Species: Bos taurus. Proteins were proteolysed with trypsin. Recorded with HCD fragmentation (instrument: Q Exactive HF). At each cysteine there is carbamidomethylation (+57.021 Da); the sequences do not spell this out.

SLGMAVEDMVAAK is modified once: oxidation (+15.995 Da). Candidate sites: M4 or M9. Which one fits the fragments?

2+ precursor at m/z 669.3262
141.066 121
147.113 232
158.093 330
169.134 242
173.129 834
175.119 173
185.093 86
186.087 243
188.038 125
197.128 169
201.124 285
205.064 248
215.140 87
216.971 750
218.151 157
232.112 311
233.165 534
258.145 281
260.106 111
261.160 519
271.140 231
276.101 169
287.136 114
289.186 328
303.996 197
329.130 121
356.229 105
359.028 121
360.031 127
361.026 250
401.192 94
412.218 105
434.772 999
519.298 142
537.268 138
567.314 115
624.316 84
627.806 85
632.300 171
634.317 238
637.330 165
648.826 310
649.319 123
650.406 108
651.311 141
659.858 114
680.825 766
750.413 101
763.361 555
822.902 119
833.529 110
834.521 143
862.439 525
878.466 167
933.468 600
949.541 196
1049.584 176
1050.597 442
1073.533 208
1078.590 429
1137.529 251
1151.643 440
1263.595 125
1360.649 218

M4 carries the modification: SLGM[Oxidation]AVEDMVAAK. y7 at 763.361, y8 at 862.439 and y9 at 933.468 can be matched with the modification on M4, but not with it on M9.

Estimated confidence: secure, 99%
Annotation: y1 at 147.113; a2 at 173.129; b2 at 201.124; y2 at 218.151; b3 at 258.145; int(GM[Oxidation]A) at 276.101; y3 at 289.186; b5-64 at 412.218; y5 at 519.298; y6 at 634.317; prec-64^2+ at 637.330; y7 at 763.361; y8 at 862.439; y9 at 933.468; y11-64 at 1073.533; y11 at 1137.529